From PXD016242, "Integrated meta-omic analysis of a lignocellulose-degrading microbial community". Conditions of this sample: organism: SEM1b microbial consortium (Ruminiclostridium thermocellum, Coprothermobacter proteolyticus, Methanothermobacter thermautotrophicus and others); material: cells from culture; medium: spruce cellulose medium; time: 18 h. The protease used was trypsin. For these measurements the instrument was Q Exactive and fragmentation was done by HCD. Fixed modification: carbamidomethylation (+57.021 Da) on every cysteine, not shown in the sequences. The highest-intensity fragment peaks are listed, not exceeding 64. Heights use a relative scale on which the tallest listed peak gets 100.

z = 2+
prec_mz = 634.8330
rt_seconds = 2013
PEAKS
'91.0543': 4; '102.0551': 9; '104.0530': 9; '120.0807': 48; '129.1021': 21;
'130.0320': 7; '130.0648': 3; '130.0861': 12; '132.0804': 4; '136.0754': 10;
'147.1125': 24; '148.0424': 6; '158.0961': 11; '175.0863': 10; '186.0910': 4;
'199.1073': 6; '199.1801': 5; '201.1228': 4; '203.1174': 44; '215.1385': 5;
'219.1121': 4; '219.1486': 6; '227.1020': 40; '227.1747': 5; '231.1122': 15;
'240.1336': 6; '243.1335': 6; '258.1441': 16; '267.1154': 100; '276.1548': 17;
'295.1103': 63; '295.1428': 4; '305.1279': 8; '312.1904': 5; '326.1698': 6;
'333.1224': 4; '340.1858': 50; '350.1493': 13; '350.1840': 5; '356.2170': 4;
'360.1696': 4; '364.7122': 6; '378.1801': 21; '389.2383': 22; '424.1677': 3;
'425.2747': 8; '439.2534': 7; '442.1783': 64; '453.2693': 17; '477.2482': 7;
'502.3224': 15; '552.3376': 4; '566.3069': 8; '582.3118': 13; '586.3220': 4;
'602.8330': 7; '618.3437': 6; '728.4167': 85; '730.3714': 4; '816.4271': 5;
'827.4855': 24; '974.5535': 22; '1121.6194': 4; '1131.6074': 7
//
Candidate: no peptide assigned
Precursor neutral mass: 1267.651 Da